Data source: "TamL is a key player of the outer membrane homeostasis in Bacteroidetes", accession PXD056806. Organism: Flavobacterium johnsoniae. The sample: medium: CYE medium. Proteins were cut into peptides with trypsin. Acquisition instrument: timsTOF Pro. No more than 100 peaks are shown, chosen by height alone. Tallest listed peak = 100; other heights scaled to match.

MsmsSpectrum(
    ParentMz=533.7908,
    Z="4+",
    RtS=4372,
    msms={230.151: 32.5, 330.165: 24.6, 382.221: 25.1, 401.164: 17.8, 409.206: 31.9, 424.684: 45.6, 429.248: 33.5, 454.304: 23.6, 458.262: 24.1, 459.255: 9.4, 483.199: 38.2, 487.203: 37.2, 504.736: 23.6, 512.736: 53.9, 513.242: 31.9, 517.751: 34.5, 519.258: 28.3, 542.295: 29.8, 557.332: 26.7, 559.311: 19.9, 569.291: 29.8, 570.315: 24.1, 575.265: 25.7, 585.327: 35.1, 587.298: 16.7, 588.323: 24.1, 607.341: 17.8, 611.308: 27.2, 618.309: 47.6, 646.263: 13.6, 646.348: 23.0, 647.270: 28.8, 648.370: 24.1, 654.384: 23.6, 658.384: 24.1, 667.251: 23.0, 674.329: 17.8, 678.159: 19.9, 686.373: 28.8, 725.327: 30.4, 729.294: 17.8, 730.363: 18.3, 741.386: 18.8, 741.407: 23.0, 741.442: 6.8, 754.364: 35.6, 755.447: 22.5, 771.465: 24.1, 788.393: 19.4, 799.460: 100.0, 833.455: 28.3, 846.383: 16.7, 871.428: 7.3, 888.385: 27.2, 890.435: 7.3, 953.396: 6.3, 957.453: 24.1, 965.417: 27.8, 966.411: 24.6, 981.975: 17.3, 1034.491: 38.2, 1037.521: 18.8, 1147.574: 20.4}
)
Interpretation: VITKDEIVSLYMDHVLEK
Conf.: 90%
Alternatives: none found
Monoisotopic mass: 2131.1235 Da | Mass error: +5.0 ppm | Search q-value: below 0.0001 | From protein: DNA-binding transcriptional regulator, AcrR family (SAMN05444388_10345, A0A1M5KEN5) | Residues whose order the peaks leave open: V1-D5, V8-S9, M12-K18
Matched peaks: y8 2+ (517.751), b5 (557.332), b6 (686.373), y13 2+ (788.393), b7 (799.460), y7 (871.428), y8 (1034.491), y9 (1147.574)